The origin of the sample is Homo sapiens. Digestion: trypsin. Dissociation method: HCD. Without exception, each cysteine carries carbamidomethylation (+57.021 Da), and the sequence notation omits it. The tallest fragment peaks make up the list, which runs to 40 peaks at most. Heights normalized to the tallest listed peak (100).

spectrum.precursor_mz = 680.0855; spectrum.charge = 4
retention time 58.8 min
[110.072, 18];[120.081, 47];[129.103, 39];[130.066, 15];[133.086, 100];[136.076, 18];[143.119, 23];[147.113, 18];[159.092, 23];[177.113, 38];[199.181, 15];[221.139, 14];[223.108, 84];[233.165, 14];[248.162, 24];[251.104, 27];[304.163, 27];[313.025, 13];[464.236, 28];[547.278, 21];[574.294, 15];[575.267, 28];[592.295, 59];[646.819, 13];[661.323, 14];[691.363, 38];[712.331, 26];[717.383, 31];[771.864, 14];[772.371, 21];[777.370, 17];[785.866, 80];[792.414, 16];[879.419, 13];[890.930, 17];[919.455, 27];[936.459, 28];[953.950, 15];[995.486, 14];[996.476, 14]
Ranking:
- SYLMNHLAGQNHGFPLGSTVQSETK at M+1 | 90%
Chemical formula: C118H182N34O38S
Calculated monoisotopic mass: 2715.3075 Da
Organism: Homo sapiens
Order not fixed by the main ion series: S1-Y2, L3-G13, P15-L16, S22-E23
Ion assignments: [(110.072, "H immonium"), (120.081, "F immonium"), (129.103, "y1-H2O"), (136.076, "Y immonium"), (147.113, "y1"), (223.108, "a2"), (248.162, "y2"), (251.104, "b2"), (464.236, "y4"), (575.267, "y5-NH3"), (592.295, "y5"), (691.363, "y6"), (712.331, "b13^2"), (785.866, "b14^2"), (792.414, "y7"), (890.930, "b16^2"), (919.455, "b17^2"), (936.459, "y9"), (953.950, "b18-H2O^2")]